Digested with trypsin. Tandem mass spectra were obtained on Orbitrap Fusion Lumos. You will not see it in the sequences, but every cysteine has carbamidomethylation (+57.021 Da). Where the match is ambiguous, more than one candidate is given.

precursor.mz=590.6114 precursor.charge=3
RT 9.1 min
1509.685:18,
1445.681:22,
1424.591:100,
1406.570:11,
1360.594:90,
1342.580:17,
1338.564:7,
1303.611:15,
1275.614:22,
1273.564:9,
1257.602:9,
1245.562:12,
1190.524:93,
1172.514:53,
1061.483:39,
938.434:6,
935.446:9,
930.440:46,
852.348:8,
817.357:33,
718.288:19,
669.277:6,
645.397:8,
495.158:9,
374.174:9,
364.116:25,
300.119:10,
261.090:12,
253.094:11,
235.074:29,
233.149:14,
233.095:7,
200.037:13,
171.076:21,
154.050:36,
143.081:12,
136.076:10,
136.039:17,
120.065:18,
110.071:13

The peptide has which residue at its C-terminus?
T, that is, threonine.

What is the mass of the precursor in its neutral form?
M = (m/z − 1.00728) × 3 = 1768.812 Da.

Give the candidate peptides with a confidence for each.
SM[+15.9949]EMLVEHQAHDILT
Est. probability: 0.99

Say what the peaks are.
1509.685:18 n/a,
1445.681:22 n/a,
1424.591:100 b12,
1406.570:11 b12-H2O,
1360.594:90 b12-CH4SO,
1342.580:17 n/a,
1338.564:7 n/a,
1303.611:15 n/a,
1275.614:22 n/a,
1273.564:9 n/a,
1257.602:9 n/a,
1245.562:12 b11-CH4SO,
1190.524:93 n/a,
1172.514:53 b10,
1061.483:39 n/a,
938.434:6 n/a,
935.446:9 n/a,
930.440:46 n/a,
852.348:8 n/a,
817.357:33 n/a,
718.288:19 n/a,
669.277:6 n/a,
645.397:8 n/a,
495.158:9 b4,
374.174:9 internal EML,
364.116:25 b3,
300.119:10 b3-CH4SO,
261.090:12 n/a,
253.094:11 n/a,
235.074:29 b2,
233.149:14 y2,
233.095:7 n/a,
200.037:13 n/a,
171.076:21 b2-CH4SO,
154.050:36 n/a,
143.081:12 n/a,
136.076:10 n/a,
136.039:17 n/a,
120.065:18 y1,
110.071:13 imm(H)

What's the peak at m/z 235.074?
Peak m/z 235.074 -> b2: the first 2 residues (SM), charge 1+.